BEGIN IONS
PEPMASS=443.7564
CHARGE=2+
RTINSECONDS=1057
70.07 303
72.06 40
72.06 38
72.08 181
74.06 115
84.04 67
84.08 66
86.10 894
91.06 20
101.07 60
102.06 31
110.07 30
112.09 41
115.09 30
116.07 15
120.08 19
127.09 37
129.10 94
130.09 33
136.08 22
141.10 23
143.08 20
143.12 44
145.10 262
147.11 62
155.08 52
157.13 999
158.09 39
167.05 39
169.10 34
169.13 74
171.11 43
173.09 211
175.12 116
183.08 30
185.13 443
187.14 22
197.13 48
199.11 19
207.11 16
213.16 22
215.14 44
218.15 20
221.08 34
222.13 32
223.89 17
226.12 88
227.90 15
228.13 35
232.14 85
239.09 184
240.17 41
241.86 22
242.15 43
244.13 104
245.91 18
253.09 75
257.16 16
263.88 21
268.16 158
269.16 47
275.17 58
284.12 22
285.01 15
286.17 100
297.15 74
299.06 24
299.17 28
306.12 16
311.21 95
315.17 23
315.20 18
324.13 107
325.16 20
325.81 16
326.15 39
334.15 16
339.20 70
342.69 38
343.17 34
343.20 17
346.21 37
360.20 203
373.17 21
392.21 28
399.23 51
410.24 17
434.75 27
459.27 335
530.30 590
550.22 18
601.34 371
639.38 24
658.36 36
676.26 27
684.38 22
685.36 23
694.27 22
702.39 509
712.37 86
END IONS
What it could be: {"ALTAAVQGR": "99%"}
PTMs: none
Formula: C37H67N13O12
Theoretical neutral mass: 885.5032 Da
Precursor mass error: -5.6 ppm
Backbone bonds with an ion: 7 of 8
Protein match: Orotidine 5'-phosphate decarboxylase (pyrF, A0A0K2GJ42)
Location: 97-105
Stretches of unproven order: A1-L2
Assignments: 72.08 = Imm-V, 74.06 = Imm-T, 84.04 = Imm-Q-NH3, 86.10 = Imm-L/I, 101.07 = Imm-Q, 112.09 = Imm-R-NH3, 115.09 = int(AA-CO), 143.08 = int(AA), 143.12 = int(AV-CO), 145.10 = int(TA-CO), 155.08 = int(TA-H2O), 157.13 = a2, 158.09 = y1-NH3, 171.11 = int(AV), 173.09 = int(TA), 175.12 = y1, 185.13 = b2, 187.14 = int(LT-CO), 197.13 = int(LT-H2O), 215.14 = int(LT), 226.12 = int(TAA-H2O), 228.13 = int(VQ), 232.14 = y2, 242.15 = int(AAV), 244.13 = int(TAA), 268.16 = b3-H2O, 286.17 = b3, 299.17 = int(AVQ), 339.20 = b4-H2O, 342.69 = y7-H2O^2+, 343.17 = y3-NH3, 360.20 = y3, 399.23 = y8-H2O^2+, 410.24 = b5-H2O, 434.75 = precursor-H2O^2+, 459.27 = y4, 530.30 = y5, 601.34 = y6, 684.38 = y7-H2O, 685.36 = y7-NH3, 702.39 = y7

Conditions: The sample was obtained from Nitrospira moscoviensis. The sample: run type: fraction series; strain: M-1; genome: NZ_CP011801.1; material: cells; medium: NOB mineral salts medium with nitrite; setting: membrane bioreactor, steady state; extract: soluble protein fraction, high pH reversed-phase fractionated; fraction: high pH fraction 8. The proteins underwent trypsin digestion. The peptides were measured on Q Exactive.